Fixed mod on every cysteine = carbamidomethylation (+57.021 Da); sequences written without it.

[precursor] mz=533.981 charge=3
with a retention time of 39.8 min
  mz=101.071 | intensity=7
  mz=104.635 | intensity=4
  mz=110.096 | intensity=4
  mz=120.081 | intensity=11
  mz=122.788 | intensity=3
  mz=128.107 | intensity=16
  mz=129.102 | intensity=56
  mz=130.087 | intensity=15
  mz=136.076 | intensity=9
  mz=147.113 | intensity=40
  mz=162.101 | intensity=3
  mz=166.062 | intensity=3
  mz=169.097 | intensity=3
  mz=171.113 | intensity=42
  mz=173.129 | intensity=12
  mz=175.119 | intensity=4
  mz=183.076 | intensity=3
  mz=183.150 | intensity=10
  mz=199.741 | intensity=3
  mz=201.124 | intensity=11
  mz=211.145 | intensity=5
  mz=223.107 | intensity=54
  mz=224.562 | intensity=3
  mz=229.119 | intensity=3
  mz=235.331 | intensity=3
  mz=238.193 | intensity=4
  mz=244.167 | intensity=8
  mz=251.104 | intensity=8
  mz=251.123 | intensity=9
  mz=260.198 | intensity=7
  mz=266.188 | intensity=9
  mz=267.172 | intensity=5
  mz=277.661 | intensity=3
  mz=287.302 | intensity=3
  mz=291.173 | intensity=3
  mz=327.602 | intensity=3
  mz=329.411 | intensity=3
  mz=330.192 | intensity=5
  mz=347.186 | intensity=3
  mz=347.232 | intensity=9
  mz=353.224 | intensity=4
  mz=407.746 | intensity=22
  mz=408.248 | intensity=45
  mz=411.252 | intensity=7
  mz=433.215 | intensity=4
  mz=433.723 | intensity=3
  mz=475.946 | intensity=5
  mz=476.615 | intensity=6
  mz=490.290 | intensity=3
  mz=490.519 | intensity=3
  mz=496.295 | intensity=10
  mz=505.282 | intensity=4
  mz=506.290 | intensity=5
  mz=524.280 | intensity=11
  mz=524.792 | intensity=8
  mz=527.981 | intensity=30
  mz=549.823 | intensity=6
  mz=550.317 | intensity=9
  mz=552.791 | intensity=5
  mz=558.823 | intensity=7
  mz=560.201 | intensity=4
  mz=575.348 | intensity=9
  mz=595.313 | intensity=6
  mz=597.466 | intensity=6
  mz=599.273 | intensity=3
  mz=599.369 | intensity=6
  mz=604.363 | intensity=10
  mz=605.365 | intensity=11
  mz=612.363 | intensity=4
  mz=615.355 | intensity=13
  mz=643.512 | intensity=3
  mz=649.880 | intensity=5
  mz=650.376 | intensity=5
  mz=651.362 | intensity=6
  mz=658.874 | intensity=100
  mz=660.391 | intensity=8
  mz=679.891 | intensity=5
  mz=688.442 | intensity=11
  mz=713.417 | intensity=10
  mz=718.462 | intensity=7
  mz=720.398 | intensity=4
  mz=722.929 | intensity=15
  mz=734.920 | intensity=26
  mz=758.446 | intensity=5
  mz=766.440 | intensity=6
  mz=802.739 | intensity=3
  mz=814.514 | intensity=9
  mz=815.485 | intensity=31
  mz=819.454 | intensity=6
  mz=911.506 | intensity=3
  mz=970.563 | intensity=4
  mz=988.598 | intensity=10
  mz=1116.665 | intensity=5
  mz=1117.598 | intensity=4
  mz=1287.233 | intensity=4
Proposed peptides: {"[Acetyl]-LKSLQGDKLEVSLK": "near certain"}
Formula: C71H126N18O23; Theoretical neutral mass: 1598.9243 Da; Intensity explained: 37%; Bond coverage: 9 of 13; From protein: Transforming growth factor-beta-induced protein ig-h3 (TGFBI, Q15582); Neutral mass: 1598.921 Da; Residues whose order the peaks leave open: G6-L9, E10-V11
Fragment annotation: {"y1": 147.113, "y2": 260.198, "y3": 347.232, "y5": 575.348, "y10²⁺": 558.823, "y11²⁺": 615.355, "y12²⁺": 658.874, "y13²⁺": 722.929, "b5": 612.363, "y1-H2O": 129.102, "y1-NH3": 130.087, "y9-H2O": 970.563, "y12-H2O²⁺": 649.880, "b2-H2O": 266.188, "b2-NH3": 267.172, "b3-H2O": 353.224, "a1": 128.107, "prec-H2O³⁺": 527.981, "Imm-Q": 101.071, "y12-H2O²⁺ M+1": 650.376}

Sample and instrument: organism=Homo sapiens. Digestion: trypsin. MS2 fragmentation method: HCD.